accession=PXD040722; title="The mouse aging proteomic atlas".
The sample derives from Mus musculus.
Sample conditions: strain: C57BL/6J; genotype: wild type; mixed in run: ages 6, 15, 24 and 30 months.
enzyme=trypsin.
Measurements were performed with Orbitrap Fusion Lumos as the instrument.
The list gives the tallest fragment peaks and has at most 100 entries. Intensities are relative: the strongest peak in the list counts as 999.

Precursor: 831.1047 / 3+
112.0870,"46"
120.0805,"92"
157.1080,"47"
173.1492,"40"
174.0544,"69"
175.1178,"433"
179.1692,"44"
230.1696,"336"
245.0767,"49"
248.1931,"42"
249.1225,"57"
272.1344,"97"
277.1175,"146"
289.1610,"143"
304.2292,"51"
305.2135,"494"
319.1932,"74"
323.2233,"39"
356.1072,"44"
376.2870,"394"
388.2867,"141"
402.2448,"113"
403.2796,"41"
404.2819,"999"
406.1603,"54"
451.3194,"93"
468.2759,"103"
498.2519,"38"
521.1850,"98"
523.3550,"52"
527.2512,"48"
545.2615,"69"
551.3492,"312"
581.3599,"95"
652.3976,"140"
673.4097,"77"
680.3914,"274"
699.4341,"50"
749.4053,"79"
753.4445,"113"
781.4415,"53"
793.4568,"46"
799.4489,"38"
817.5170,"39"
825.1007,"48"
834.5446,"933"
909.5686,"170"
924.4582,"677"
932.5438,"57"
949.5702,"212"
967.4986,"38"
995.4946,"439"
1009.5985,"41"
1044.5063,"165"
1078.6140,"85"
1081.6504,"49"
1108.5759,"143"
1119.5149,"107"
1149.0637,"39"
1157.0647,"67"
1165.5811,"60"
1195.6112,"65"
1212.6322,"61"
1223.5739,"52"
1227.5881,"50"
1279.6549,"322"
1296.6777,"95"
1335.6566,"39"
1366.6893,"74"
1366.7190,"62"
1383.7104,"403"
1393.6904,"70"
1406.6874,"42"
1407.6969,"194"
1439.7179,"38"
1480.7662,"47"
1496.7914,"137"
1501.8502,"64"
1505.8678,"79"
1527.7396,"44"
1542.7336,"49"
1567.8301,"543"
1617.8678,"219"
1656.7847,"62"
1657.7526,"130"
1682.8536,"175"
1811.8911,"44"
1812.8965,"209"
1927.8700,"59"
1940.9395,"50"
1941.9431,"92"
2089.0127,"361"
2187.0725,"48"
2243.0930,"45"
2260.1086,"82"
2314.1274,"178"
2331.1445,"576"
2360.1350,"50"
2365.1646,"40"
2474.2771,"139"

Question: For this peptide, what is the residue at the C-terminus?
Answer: R (arginine).

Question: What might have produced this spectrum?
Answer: [TMTpro]-VFEEDALSW[Dioxidation]EDK[TMTpro]LNR (90%)

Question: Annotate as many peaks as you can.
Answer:
ion	m/z
R-NH3 immonium	112.0870
F immonium	120.0805
y1-H2O	157.1080
y1	175.1178
int ED	245.0767
int FE-CO	249.1225
y2-NH3	272.1344
int FE	277.1175
y2	289.1610
tag ion	305.2135
a1	376.2870
y3	402.2448
b1	404.2819
int FEE	406.1603
int FEED	521.1850
a2	523.3550
b2	551.3492
a3	652.3976
b3	680.3914
y4-NH3	817.5170
precursor-H2O+++	825.1007
y4	834.5446
b5	924.4582
y5-NH3	932.5438
y5	949.5702
a6	967.4986
b6	995.4946
y14++	1044.5063
y6	1078.6140
b7	1108.5759
b8	1195.6112
y7-NH3	1279.6549
y7	1296.6777
y8-NH3	1366.6893
y8	1383.7104
y9	1496.7914
b10	1542.7336
y10	1567.8301
b11	1657.7526
y11	1682.8536
y12	1811.8911
y13	1940.9395
y13 isotope	1941.9431

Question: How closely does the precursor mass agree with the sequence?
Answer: Computed m/z 831.1035, giving +1.4 ppm error.

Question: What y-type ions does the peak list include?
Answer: y1, y2, y3, y4, y5, y6, y7, y8, y9, y10, y11, y12, y13 and y14.